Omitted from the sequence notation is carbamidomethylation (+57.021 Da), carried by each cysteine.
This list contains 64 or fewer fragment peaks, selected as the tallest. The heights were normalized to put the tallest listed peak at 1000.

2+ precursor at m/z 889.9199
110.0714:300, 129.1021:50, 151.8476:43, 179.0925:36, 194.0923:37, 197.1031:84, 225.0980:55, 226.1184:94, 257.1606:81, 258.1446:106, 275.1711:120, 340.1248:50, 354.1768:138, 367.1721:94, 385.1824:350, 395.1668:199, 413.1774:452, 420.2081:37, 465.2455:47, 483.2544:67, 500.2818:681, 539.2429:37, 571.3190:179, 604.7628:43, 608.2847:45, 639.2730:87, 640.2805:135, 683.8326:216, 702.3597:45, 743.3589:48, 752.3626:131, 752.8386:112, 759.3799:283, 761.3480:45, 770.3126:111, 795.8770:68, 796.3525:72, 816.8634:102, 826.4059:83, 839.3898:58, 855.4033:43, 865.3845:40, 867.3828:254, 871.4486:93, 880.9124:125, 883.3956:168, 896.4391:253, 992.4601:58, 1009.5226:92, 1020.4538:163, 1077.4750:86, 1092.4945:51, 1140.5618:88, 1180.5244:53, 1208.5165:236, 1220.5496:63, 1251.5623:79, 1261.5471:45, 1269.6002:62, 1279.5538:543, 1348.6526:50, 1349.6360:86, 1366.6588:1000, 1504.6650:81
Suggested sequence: TSSHPEMLHGMAPQQK
Match probability: 0.99
Competing matches: none found
Modified residues: none | Elemental formula: C74H119N23O24S2 | Monoisotopic mass: 1777.8240 Da | Error: +0.7 ppm | Share of listed intensity explained: 89% | Bond coverage: 14 of 15 | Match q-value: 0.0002 | Protein match: Muscular LMNA-interacting protein (MLIP, Q5VWP3) | Protein positions: 197-212 | Species: Homo sapiens | Neutral mass: 1777.825 Da | Order taken from the database: P13-Q14
Annotated peaks: 275.1711: y2 | 500.2818: y4 | 571.3190: y5 | 702.3597: y6 | 759.3799: y7 | 896.4391: y8 | 1009.5226: y9 | 1140.5618: y10 | 1269.6002: y11 | 1366.6588: y12 | 683.8326: y12(2+) | 752.3626: y13(2+) | 795.8770: y14(2+) | 839.3898: y15(2+) | 413.1774: b4 | 639.2730: b6 | 770.3126: b7 | 883.3956: b8 | 1020.4538: b9 | 1077.4750: b10 | 539.2429: b10(2+) | 1208.5165: b11 | 604.7628: b11(2+) | 1279.5538: b12 | 640.2805: b12(2+) | 1504.6650: b14 | 752.8386: b14(2+) | 816.8634: b15(2+) | 129.1021: y1-H2O | 257.1606: y2-H2O | 258.1446: y2-NH3 | 483.2544: y4-NH3 | 1348.6526: y12-H2O | 1349.6360: y12-NH3 | 743.3589: y13-H2O(2+) | 395.1668: b4-H2O | 865.3845: b8-H2O | 1261.5471: b12-H2O | 385.1824: a4 | 855.4033: a8 | 992.4601: a9 | 1180.5244: a11 | 1251.5623: a12 | 880.9124: precursor-H2O(2+) | 197.1031: SH-CO internal | 225.0980: SH internal | 226.1184: PQ internal | 354.1768: PQQ internal | 608.2847: PEMLH internal | 110.0714: imm. H

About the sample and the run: The sample comes from Homo sapiens. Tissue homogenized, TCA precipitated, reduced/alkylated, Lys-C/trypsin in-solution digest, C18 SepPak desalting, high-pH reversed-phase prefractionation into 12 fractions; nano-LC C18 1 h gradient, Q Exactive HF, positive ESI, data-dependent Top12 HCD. Sample conditions: material: right atrium biopsy; clinical group: mitral valve regurgitation; fraction: 9. The protein sample was treated with trypsin for digestion. How were the ions fragmented? By HCD.